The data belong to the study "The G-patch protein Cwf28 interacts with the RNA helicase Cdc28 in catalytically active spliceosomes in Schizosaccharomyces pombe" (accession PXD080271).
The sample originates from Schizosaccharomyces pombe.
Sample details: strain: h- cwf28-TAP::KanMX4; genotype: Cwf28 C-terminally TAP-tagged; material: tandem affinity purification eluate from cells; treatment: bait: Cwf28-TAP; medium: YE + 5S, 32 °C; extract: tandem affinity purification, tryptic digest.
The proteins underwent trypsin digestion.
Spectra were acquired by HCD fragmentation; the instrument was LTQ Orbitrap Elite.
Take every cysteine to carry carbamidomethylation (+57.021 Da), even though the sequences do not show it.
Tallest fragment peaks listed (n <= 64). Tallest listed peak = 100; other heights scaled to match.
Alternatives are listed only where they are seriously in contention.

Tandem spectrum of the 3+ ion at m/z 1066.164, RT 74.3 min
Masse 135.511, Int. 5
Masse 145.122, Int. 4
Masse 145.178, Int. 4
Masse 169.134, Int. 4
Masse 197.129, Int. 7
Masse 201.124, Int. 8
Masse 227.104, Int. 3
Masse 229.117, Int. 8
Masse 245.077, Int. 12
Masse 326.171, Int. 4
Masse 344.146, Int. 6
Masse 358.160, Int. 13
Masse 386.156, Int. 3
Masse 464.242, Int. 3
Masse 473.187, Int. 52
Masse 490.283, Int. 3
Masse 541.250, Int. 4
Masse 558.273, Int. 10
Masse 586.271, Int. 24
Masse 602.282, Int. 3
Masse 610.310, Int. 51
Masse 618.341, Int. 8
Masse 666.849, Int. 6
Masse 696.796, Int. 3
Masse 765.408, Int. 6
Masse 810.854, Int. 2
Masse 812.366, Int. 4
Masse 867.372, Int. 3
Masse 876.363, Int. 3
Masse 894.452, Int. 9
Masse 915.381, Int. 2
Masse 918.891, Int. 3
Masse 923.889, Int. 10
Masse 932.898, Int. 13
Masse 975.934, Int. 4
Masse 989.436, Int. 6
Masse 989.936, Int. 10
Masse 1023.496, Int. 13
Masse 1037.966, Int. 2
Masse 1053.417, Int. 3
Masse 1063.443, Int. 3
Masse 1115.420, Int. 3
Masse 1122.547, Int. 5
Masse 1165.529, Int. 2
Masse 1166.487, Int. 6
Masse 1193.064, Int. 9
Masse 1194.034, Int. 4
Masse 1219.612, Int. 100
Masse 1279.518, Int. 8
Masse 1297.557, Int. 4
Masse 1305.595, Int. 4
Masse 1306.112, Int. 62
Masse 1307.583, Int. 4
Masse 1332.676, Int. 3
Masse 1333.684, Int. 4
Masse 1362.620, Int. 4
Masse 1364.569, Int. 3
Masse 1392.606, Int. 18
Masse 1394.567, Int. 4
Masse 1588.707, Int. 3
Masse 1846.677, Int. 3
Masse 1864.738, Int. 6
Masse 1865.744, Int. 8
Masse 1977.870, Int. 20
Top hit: DIDELPEPSN(+0.98)MKDYSEIPVEEFGAAMLR (prob. 0.75)
Observed mass: 3195.470 Da
Ion assignments: 490.283 -> y4; 618.341 -> y6; 765.408 -> y7; 894.452 -> y8; 1023.496 -> y9; 1122.547 -> y10; 1219.612 -> y11; 610.310 -> y11²⁺; 666.849 -> y12²⁺; 1193.064 -> y21²⁺; 1306.112 -> y23²⁺; 229.117 -> b2; 344.146 -> b3; 473.187 -> b4; 586.271 -> b5; 812.366 -> b7; 932.898 -> b16²⁺; 1977.870 -> b17; 989.436 -> b17²⁺; 1037.966 -> b18²⁺; 923.889 -> b16-H2O²⁺; 201.124 -> a2; 558.273 -> a5; 169.134 -> internal-PV-CO; 197.129 -> internal-PV; 227.104 -> internal-PE; 245.077 -> internal-DE; 326.171 -> internal-PVE; 358.160 -> internal-IDE; 602.282 -> internal-PVEEF; 989.936 -> b17²⁺ isotope